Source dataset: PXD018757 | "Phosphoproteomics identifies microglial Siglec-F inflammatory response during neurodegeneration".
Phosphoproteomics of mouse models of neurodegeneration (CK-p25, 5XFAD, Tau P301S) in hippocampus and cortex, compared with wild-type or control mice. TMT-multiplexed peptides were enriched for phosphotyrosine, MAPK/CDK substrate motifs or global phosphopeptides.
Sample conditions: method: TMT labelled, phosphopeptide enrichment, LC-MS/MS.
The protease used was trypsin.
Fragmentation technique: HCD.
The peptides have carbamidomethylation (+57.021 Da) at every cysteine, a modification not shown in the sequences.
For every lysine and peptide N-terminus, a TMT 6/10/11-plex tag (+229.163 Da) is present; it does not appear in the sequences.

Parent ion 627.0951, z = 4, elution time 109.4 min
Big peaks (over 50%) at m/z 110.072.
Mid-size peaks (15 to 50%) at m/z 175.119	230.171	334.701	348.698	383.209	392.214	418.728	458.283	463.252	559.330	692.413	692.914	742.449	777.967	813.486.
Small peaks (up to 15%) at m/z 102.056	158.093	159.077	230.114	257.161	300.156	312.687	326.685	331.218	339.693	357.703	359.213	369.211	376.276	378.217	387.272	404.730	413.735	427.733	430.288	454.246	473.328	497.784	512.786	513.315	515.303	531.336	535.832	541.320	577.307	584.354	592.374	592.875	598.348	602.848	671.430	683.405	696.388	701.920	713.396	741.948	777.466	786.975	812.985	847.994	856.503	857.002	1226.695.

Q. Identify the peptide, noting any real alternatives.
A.
- EVTHSAAVEALKEAGS[+79.9663]IVR (0.99)

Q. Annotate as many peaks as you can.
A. 110.072 (immonium H), 559.330 (b3), 383.209 (b5-H2O++), 392.214 (b5++), 348.698 (b4++), 230.171 (whole tag), 463.252 (b7++), 418.728 (b6-H2O++), 175.119 (y1), 692.914 (y11-H3PO4++ M+1), 458.283 (b2), 742.449 (y12-H3PO4++ M+1), 692.413 (y11-H3PO4++), 777.967 (y13-H3PO4++ M+1), 427.733 (b6++), 541.320 (b3-H2O), 359.213 (b1), 777.466 (y13-H3PO4++), 741.948 (y12-H3PO4++), 584.354 (y6-H3PO4), 812.985 (y14-H3PO4++), 339.693 (b4-H2O++), 230.114 (int. SAA), 592.875 (y9-H3PO4++ M+1), 159.077 (int. SA), 856.503 (y15-H3PO4++), 535.832 (y8-H3PO4++), 430.288 (a2), 454.246 (b7-H2O++), 713.396 (y7-H3PO4), 592.374 (y9-H3PO4++), 531.336 (a3), 257.161 (y2-NH3), 158.093 (y1-NH3), 671.430 (int. EALK), 696.388 (b4), 847.994 (b12++), 300.156 (int. AVE), 331.218 (a1), 387.272 (y3), 577.307 (b9++), 512.786 (b8++), 102.056 (immonium E), 513.315 (y5-H3PO4)

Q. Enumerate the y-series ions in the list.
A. y1 and y3.

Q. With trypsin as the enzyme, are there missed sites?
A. Missed after K12; count 1.

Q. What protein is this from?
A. Disks large homolog 4 (Dlg4, Q62108), residues 127 to 145; the same sequence is also encoded elsewhere (other genes: 3).

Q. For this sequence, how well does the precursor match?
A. Against the calculated m/z of 627.0924, the error is +4.3 ppm.